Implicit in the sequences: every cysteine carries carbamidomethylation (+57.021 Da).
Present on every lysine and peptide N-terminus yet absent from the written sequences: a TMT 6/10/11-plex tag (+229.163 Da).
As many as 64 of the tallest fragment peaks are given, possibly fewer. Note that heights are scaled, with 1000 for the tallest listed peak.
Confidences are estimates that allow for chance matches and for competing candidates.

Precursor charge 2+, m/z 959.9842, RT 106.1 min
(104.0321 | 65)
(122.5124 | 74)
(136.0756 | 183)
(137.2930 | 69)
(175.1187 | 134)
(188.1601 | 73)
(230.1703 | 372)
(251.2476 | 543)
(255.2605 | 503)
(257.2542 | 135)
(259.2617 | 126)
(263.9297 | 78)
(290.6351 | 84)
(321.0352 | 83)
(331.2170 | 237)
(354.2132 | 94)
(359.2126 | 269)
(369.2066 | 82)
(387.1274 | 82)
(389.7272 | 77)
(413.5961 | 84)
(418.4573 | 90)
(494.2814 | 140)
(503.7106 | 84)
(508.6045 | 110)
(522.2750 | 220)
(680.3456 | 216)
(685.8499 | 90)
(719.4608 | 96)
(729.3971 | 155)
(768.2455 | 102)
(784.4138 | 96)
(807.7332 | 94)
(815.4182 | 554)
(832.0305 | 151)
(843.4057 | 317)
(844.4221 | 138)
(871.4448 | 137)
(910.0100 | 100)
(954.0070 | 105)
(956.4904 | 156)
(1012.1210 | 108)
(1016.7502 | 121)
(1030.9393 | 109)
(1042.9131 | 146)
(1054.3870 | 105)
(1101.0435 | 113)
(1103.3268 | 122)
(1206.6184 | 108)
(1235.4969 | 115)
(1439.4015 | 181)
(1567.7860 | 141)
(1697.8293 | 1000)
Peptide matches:
* EYTGYLM[Oxidation]SQAIAGNR - 0.99
Modifications: oxidation on M7
Calculated mass: 1917.9458 Da
Error: +4.2 ppm
Backbone bonds with an ion: 7 of 14
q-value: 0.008
From protein: Uncharacterized protein (MGAL_10B022570, A0A8B6FWD5)
What each peak is: y1 175.1187, y7 729.3971, b1 359.2126, b2 522.2750, b4 680.3456, b5 843.4057, b6 956.4904, a1 331.2170, a2 494.2814, Imm-Y 136.0756, tag ion 230.1703

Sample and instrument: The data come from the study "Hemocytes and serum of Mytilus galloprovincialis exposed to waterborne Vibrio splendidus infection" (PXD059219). Sample origin: Mytilus galloprovincialis. Mediterranean mussels were challenged with waterborne Vibrio splendidus for 24 hours and hemolymph proteomes were compared with unchallenged controls. Hemocytes and serum were analysed separately, each as a TMT 10-plex of 5 control and 5 infected pools, fractionated into 8 high-pH fractions. Hemolymph pools centrifuged into hemocytes and serum; urea/thiourea/CHAPS lysis, acetone precipitation, TCEP/IAA, trypsin digestion; TMT-10plex labelling (5 control, 5 infected), high-pH reversed-phase fractionation into 8 fractions; nanoLC-MS/MS on LTQ-Orbitrap Elite. The sample: run type: fraction series; material: hemocytes; tmt mix: 5 control and 5 Vibrio splendidus infected pools; fraction: high pH fraction 6. The protease here was trypsin. Run on LTQ Orbitrap Elite.